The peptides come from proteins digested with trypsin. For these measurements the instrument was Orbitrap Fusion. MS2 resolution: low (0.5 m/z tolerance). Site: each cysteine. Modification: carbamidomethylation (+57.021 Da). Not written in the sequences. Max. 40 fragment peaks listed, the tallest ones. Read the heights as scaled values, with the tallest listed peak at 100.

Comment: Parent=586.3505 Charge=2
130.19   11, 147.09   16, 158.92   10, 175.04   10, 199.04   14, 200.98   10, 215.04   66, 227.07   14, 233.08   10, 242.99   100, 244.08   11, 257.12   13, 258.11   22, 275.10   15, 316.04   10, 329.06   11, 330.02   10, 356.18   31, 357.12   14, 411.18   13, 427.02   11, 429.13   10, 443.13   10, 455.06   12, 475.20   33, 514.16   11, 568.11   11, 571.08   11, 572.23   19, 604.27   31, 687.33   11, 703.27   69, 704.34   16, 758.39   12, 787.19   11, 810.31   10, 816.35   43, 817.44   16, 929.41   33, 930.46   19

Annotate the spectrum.
147.09 (y1 +K), 275.10 (y2 +Q), 475.20 (y4 +SL), 604.27 (y5 +E), 703.27 (y6 +V), 816.35 (y7 +L), 929.41 (y8 +L), 242.99 (b2 +LE), 356.18 (b3 +L), 257.12 (y2-H2O), 258.11 (y2-NH3), 215.04 (a2), 704.34 (y6+i), 817.44 (y7+i), 930.46 (y8+i)

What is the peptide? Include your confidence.
LELLVESLQK (very strong, 99%)

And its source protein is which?
4-hydroxythreonine-4-phosphate dehydrogenase (pdxA, Q10ZN5), residues 193 to 202.

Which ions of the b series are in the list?
b2 and b3.

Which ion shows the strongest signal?
The signal at m/z 242.99 corresponds to b2, namely the first 2 residues (LE), charge 1+.